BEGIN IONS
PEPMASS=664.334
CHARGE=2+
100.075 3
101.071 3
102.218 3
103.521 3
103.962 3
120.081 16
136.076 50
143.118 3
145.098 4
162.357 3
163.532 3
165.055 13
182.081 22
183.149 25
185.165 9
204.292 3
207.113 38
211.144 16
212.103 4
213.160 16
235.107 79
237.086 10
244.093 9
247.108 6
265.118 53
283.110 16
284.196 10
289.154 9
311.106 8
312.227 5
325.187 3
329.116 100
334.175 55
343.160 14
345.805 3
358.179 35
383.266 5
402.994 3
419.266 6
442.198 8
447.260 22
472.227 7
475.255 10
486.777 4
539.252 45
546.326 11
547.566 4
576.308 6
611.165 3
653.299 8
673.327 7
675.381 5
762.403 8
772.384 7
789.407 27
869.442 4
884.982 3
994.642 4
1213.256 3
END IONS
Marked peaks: y1 +Y (182.081) | y2 +M(ox) (329.116) | y3 +I (442.198) | y4 +P (539.252) | y5 +N (653.299) | b2 +YA (235.107) | b3 +V (334.175) | b4 +L (447.260) | b5 +V (546.326) | b7 +EN (789.407) | y2-64 (265.118) | y2-18 (311.106) | y4-64 (475.255) | b7-17 (772.384) | b8-17 (869.442) | a2 (207.113) | a4 (419.266) | int(PI-28) (183.149) | int(VL-28) (185.165) | int(PI) (211.144) | int(NP) (212.103) | int(VL) (213.160) | int(EN) (244.093) | int(AVL) (284.196) | int(VLV) (312.227) | int(NPI) (325.187) | int(VEN) (343.160) | int(PIM(ox)) (358.179) | int(AVLV) (383.266) | Imm-Y (136.076)
Peptide: YAVLVENPIM(ox)Y [0.99]
Chemical formula: C62H94N12O18S
Monoisotopic mass: 1326.6530 Da
Bond coverage: 9 of 10

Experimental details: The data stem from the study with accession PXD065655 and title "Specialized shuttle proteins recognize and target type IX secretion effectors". Organism: Flavobacterium johnsoniae. Experimental condition: strain: CJ1827 (streptomycin-resistant derivative of ATCC 17061); material: cell lysate; medium: Casitone Yeast Extract (CYE); extract: anti-GFP co-immunoprecipitation after DSSO cross-linking. The protease used was trypsin. Instrument | Q Exactive Plus. The software merged each recognised isotope cluster into one peak at charge 1.